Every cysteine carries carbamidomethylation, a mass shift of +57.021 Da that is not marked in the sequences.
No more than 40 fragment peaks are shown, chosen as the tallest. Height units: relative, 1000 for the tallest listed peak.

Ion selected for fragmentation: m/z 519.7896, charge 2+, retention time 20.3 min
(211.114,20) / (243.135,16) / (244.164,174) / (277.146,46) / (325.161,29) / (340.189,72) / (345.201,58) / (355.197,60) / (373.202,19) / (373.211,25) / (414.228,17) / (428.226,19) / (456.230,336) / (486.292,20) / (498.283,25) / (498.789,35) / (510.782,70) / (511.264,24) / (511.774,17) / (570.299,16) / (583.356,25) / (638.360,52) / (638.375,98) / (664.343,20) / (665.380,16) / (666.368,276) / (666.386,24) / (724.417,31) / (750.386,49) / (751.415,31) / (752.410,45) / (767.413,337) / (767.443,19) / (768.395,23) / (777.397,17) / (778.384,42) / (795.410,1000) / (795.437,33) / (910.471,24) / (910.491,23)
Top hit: [+43.0058]-ARGQPLEPK, probability 0.65
Fragment matches:
243.14: LE internal
244.16: y2
277.15: b5++
340.19: PLE internal
355.20: y3-H2O
373.21: y3
456.23: b4
486.29: y4
510.78: precursor-H2O++
638.38: a6
666.37: b6
767.41: a7
777.40: b7-H2O
778.38: b7-NH3
795.41: b7

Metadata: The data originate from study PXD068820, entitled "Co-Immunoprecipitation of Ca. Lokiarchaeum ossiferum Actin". Organism(s): Candidatus Lokiarchaeum ossiferum. The sample: material: formaldehyde-crosslinked cell lysate; treatment: anti-Lokiactin antibody pull-down; extract: immunoprecipitation, on-bead digest. Protease for the digest: trypsin. Tandem mass spectra were obtained on timsTOF HT.